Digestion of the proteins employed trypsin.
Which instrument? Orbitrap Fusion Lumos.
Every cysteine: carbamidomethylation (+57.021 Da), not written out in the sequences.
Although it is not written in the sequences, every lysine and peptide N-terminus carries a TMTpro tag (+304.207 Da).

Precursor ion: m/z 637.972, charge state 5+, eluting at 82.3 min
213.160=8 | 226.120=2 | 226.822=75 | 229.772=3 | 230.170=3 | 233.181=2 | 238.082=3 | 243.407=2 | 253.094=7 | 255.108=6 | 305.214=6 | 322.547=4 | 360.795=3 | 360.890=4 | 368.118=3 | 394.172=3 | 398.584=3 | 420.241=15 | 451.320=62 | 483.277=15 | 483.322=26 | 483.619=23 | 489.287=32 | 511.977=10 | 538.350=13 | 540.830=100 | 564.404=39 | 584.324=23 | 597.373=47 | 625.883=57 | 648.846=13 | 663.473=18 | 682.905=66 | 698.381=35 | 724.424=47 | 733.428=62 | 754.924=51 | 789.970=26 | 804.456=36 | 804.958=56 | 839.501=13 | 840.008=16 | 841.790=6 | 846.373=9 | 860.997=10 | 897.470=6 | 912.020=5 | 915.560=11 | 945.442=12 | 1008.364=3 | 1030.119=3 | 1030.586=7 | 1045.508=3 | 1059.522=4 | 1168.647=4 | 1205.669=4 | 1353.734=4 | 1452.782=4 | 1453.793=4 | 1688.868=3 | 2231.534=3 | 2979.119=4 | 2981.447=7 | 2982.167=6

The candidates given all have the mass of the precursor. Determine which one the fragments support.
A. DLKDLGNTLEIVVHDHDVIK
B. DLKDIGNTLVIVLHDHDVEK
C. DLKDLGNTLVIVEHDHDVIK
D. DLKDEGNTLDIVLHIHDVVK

C. Matches (b and y ions) = 17 for A, 15 for B, 21 for C and 5 for D.

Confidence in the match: 99%
Fragment matches: 213.160 is LV internal | 253.094 is HD internal | 305.214 is tag ion | 368.118 is DHD internal | 420.241 is b1+ | 451.320 is y1+ | 483.322 is b3++ | 540.830 is b4++ | 564.404 is y2+ | 584.324 is y7++ | 597.373 is b5++ | 625.883 is b6++ | 648.846 is y8++ | 663.473 is y3+ | 682.905 is b7++ | 698.381 is y9++ | 724.424 is b8-H2O++ | 733.428 is b8++ | 754.924 is y10++ | 789.970 is b9++ | 804.456 is y11++ | 804.958 is y11++ isotope | 839.501 is b10++ | 840.008 is b10++ isotope | 841.790 is b17+++ | 860.997 is y12++ | 915.560 is y5+ | 1030.586 is y6+